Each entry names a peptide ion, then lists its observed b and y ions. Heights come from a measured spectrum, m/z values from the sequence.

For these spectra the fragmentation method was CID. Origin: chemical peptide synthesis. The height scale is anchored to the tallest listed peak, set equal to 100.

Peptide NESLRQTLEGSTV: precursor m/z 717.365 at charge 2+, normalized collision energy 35
1071.543   100 (b9)
942.500   82 (b8)
1215.596   47 (b11)
608.302   41 (b11^2)
492.230   35 (y5)
564.786   34 (b10^2)
1190.638   31 (y11)
1128.564   27 (b10)
600.310   26 (b5)
829.416   25 (b7)
658.826   23 (b12^2)
605.314   20 (y6)
990.521   14 (y9)
536.275   12 (b9^2)
728.369   12 (b6)
834.420   10 (y8)
219.134   9 (y2)
706.362   8 (y7)
660.344   8 (y12^2)
595.822   6 (y11^2)
363.187   6 (y4)
1103.605   5 (y10)
244.093   4 (b2)
306.166   3 (y3)
444.209   2 (b4)
331.125   1 (b3)
415.212   1 (b7^2)
1319.680   1 (y12)
1316.644   1 (b12)

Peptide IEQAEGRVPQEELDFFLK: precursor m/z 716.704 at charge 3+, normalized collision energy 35
889.460   100 (y15^2)
789.420   80 (y13^2)
633.324   75 (y10^2)
853.941   64 (y14^2)
883.463   36 (b8)
944.957   24 (b16^2)
554.334   17 (y4)
554.791   17 (b10^2)
442.230   14 (b4)
442.235   14 (b8^2)
243.134   14 (b2)
571.272   13 (b5)
371.193   12 (b3)
682.858   10 (y11^2)
782.445   10 (y6)
683.833   9 (b12^2)
1265.641   9 (y10)
669.361   9 (y5)
1040.530   8 (y8)
911.487   8 (y7)
619.312   8 (b11^2)
760.909   7 (y12^2)
1001.499   6 (b17^2)
784.395   6 (b7)
740.376   4 (b13^2)
392.701   3 (b7^2)
407.265   3 (y3)
797.889   2 (b14^2)
871.423   2 (b15^2)
490.762   2 (b9^2)
1168.589   2 (y9)
260.197   1 (y2)
1108.575   1 (b10)
628.294   1 (b6)
456.247   1 (y7^2)
520.769   1 (y8^2)
1364.710   1 (y11)
391.726   1 (y6^2)
584.798   1 (y9^2)
1366.660   1 (b12)
1237.617   1 (b11)

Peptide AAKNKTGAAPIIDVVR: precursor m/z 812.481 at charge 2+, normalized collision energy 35
1111.647   100 (y11)
1010.599   78 (y10)
882.541   34 (y8)
741.444   28 (y14^2)
1239.742   24 (y12)
513.314   16 (b5)
677.396   16 (y13^2)
373.256   16 (y3)
953.578   15 (y9)
742.421   15 (b8)
1251.706   13 (b13)
1353.785   13 (y13)
385.219   12 (b4)
614.362   8 (b6)
671.383   7 (b7)
488.283   6 (y4)
1136.679   5 (b12)
601.367   5 (y5)
776.962   5 (y15^2)
725.425   4 (b15^2)
1449.842   3 (b15)
620.375   3 (y12^2)
1023.595   3 (b11)
271.176   2 (b3)
1350.774   1 (b14)
714.451   1 (y6)
274.187   1 (y2)
626.356   1 (b13^2)
675.891   1 (b14^2)
910.510   1 (b10)
512.301   1 (b11^2)
407.233   1 (b9^2)
556.327   1 (y11^2)
1481.880   1 (y14)

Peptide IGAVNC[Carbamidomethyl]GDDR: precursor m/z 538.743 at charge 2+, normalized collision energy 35
736.268   100 (y6)
622.225   32 (y5)
462.194   31 (y4)
242.150   24 (b3)
835.336   23 (y7)
453.690   16 (y8^2)
963.395   15 (y9)
290.146   14 (y2)
341.218   12 (b4)
455.261   11 (b5)
787.340   11 (b8)
171.113   10 (b2)
482.201   9 (y9^2)
906.373   9 (y8)
902.367   7 (b9)
368.638   7 (y6^2)
418.172   5 (y7^2)
175.119   5 (y1)
405.173   4 (y3)
615.292   3 (b6)
311.616   1 (y5^2)
672.313   1 (b7)

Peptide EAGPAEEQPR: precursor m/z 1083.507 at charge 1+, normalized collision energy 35
954.464   100 (y9)
883.427   31 (y8)
529.273   29 (y4)
400.230   18 (y3)
826.405   11 (y7)
812.342   7 (b8)
555.241   5 (b6)
658.315   2 (y5)
684.284   2 (b7)
355.161   1 (b4)
426.198   1 (b5)
729.353   1 (y6)

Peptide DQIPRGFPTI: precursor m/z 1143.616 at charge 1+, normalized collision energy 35
1028.589   100 (y9)
787.446   7 (y7)
1012.521   4 (b9)
610.331   3 (b5)
900.530   2 (y8)
814.421   2 (b7)
667.352   1 (b6)
477.271   1 (y4)
330.202   1 (y3)
690.393   1 (y6)
534.292   1 (y5)
911.473   1 (b8)
357.177   1 (b3)
454.230   1 (b4)

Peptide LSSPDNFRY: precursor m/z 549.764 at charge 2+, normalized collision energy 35
449.706   100 (y7^2)
811.373   59 (y6)
898.405   51 (y7)
406.190   41 (y6^2)
599.294   22 (y4)
182.081   16 (y1)
917.448   11 (b8)
459.227   10 (b8^2)
201.123   9 (b2)
485.251   9 (y3)
985.437   7 (y8)
714.321   6 (y5)
338.182   6 (y2)
493.222   4 (y8^2)
500.235   3 (b5)
288.155   3 (b3)
300.150   2 (y4^2)
385.208   2 (b4)
614.278   1 (b6)
357.664   1 (y5^2)
761.346   1 (b7)

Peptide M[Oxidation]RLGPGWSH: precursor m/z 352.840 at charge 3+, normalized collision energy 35
292.135   100 (y5^2)
474.249   57 (b4)
486.210   39 (y4)
156.077   37 (y1)
314.665   29 (b6^2)
286.155   26 (b5^2)
455.238   24 (y8^2)
451.221   20 (b8^2)
429.188   18 (y3)
320.646   12 (y6^2)
237.628   9 (b4^2)
583.262   9 (y5)
417.228   8 (b3)
243.109   7 (y2)
215.098   7 (y3^2)
304.144   6 (b2)
377.188   4 (y7^2)
407.705   4 (b7^2)
640.284   2 (y6)
209.118   2 (b3^2)
628.324   1 (b6)
152.576   1 (b2^2)
753.368   1 (y7)
571.302   1 (b5)
122.058   1 (y2^2)

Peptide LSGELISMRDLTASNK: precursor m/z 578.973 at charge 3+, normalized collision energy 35
767.898   100 (y14^2)
811.414   92 (y15^2)
674.866   36 (y12^2)
618.324   35 (y11^2)
561.782   29 (y10^2)
739.388   9 (y13^2)
201.123   8 (b2)
500.271   7 (b5)
520.273   6 (y5)
613.356   5 (b6)
387.187   5 (b4)
518.266   4 (y9^2)
551.782   4 (b10^2)
419.225   4 (y4)
633.357   3 (y6)
748.384   3 (y7)
608.324   3 (b11^2)
261.156   3 (y2)
494.268   3 (b9^2)
452.746   2 (y8^2)
658.848   2 (b12^2)
700.388   2 (b7)
737.882   1 (b14^2)
694.366   1 (b13^2)
794.904   1 (b15^2)
348.188   1 (y3)
258.145   1 (b3)
1102.556   1 (b10)
317.182   1 (y6^2)
831.428   1 (b8)
987.529   1 (b9)
904.485   1 (y8)
1122.557   1 (y10)
1215.640   1 (b11)
1316.688   1 (b12)
1035.525   1 (y9)

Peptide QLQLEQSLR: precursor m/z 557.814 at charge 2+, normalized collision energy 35
632.336   100 (y5)
503.294   86 (y4)
745.420   74 (y6)
375.235   53 (y3)
873.479   48 (y7)
437.243   21 (y7^2)
242.150   13 (b2)
288.203   13 (y2)
370.208   10 (b3)
175.119   9 (y1)
483.293   6 (b4)
612.335   6 (b5)
493.785   4 (y8^2)
740.394   4 (b6)
940.510   3 (b8)
827.426   2 (b7)
373.214   1 (y6^2)
986.563   1 (y8)
316.672   1 (y5^2)
252.150   1 (y4^2)

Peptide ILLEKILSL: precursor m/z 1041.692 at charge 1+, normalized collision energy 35
823.565   100 (b7)
910.597   78 (b8)
710.481   73 (b6)
597.397   22 (b5)
469.302   9 (b4)
573.397   5 (y5)
815.524   5 (y7)
702.440   3 (y6)
928.608   3 (y8)
340.259   3 (b3)
445.302   1 (y4)

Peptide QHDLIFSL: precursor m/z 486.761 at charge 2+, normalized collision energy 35
754.388   100 (b6)
607.320   82 (b5)
366.202   71 (y3)
219.134   65 (y2)
421.214   49 (b7^2)
841.420   36 (b7)
479.286   7 (y4)
494.236   4 (b4)
377.698   3 (b6^2)
381.152   1 (b3)
592.370   1 (y5)
266.125   1 (b2)
707.397   1 (y6)
422.732   1 (y7^2)
304.164   1 (b5^2)
844.456   1 (y7)

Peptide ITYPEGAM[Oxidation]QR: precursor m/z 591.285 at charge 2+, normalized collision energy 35
804.367   100 (y7)
484.219   96 (y8^2)
402.687   41 (y7^2)
967.430   15 (y8)
578.271   8 (y5)
534.743   5 (y9^2)
354.161   4 (y6^2)
707.314   4 (y6)
604.298   4 (b5)
215.139   3 (b2)
378.202   3 (b3)
475.255   3 (b4)
450.213   2 (y3)
521.250   2 (y4)
1068.478   2 (y9)
661.319   1 (b6)
303.178   1 (y2)
879.392   1 (b8)
1007.450   1 (b9)
732.356   1 (b7)
175.119   1 (y1)
289.639   1 (y5^2)

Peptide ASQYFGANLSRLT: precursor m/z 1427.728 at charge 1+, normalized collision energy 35
1195.585   100 (b11)
1308.670   59 (b12)
952.452   10 (b9)
1141.600   8 (y10)
1269.659   7 (y11)
978.537   7 (y9)
831.468   5 (y8)
725.325   4 (b7)
839.368   4 (b8)
589.367   3 (y5)
774.447   3 (y7)
703.410   3 (y6)
1039.484   3 (b10)
1356.691   2 (y12)
476.283   2 (y4)
597.267   2 (b5)
654.288   1 (b6)
450.198   1 (b4)